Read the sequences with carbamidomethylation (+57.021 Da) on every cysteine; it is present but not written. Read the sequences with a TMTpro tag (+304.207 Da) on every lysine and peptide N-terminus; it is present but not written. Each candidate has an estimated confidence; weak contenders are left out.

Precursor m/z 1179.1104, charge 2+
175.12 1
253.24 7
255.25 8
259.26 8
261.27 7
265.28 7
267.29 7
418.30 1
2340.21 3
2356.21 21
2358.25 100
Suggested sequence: LIANMPESGPSYEFQLTR (0.60); anything else (0.40)
Observed mass: 2356.206 Da
Peak assignments: y1 at 175.12, b1 at 418.30

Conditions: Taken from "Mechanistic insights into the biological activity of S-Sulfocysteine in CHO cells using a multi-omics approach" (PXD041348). Sample organism: Cricetulus griseus. Sample conditions: run type: fraction series; strain: CHO-K1 GS; material: cells; extract: tryptic peptides, high pH reversed-phase fraction; fraction: fraction 3. Proteins were cut into peptides with trypsin. Tandem mass spectra were obtained on timsTOF Pro.